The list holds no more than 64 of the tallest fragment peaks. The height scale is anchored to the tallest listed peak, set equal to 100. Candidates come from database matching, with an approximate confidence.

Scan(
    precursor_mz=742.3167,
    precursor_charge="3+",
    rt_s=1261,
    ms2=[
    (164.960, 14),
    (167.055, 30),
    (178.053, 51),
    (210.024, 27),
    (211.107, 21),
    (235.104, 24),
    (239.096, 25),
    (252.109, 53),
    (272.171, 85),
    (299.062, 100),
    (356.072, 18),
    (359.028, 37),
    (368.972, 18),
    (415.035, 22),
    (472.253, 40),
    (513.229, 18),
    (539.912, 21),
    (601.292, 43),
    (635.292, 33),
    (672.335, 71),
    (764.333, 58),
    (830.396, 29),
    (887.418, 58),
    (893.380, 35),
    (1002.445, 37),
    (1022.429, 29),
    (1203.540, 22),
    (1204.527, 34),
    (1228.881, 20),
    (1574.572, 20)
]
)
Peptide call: [Carbamidomethyl]-GHPSAGAEEEGGSDGSAAEAEPR (55%); GH[Carbamidomethyl]PSAGAEEEGGSDGSAAEAEPR (20%)
Positional isomers that this scan does not fully resolve.
Neutral mass: 2223.928 Da
Peak labels under the best match:
252.109,b2
272.171,y2
472.253,y4
513.229,internal PSAGAE
601.292,y5
635.292,b7
672.335,y6
764.333,b8
830.396,y8
887.418,y9
893.380,b9
1002.445,y10
1022.429,b10
1203.540,y13

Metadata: Cleaved with trypsin. Instrument used: Q Exactive. Fragmentation used: HCD.